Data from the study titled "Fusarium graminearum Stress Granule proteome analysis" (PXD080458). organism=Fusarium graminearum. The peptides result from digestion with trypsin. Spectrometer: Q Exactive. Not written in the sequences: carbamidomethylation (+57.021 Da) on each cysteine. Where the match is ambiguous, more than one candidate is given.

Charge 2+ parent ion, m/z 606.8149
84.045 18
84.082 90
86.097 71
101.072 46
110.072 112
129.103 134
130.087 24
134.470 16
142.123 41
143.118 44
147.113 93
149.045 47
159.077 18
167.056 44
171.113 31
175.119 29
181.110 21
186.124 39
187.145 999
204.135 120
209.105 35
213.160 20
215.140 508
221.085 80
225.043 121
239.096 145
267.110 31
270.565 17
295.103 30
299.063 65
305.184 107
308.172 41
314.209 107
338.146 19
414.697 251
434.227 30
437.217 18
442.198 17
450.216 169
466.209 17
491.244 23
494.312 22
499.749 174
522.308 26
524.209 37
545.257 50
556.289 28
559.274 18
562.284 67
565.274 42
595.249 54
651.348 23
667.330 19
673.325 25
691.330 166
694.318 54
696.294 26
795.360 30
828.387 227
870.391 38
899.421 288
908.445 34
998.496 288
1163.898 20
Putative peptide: TIVAHEQETGK
Probability: 0.99
Mods: none; Molecular formula: C51H85N15O19; Theoretical neutral mass: 1211.6146 Da; Precursor mass error: +0.5 ppm; Share of listed intensity explained: 83%; Observed mass: 1211.615 Da; Residues whose order the peaks leave open: none
Fragment ions: y1 (147.113), y2 (204.135), y3 (305.184), y4 (434.227), y5 (562.284), y6 (691.330), y7 (828.387), y7(2+) (414.697), y8 (899.421), y8(2+) (450.216), y9 (998.496), y9(2+) (499.749), y10(2+) (556.289), b2 (215.140), b3 (314.209), b5 (522.308), b6 (651.348), b8 (908.445), y1-H2O (129.103), y1-NH3 (130.087), y2-H2O (186.124), y5-NH3 (545.257), y6-H2O (673.325), a2 (187.145), a5 (494.312), internal VA-CO (143.118), internal TG (159.077), internal VA (171.113), internal AH-CO (181.110), internal AH (209.105), internal IV (213.160), internal HE (267.110), internal VAH (308.172), internal AHE (338.146), internal VAHE (437.217), internal AHEQ (466.209), internal HEQE (524.209), immonium E-H2O (84.045), immonium K-NH3 (84.082), immonium L/I (86.097), immonium Q (101.072), immonium H (110.072)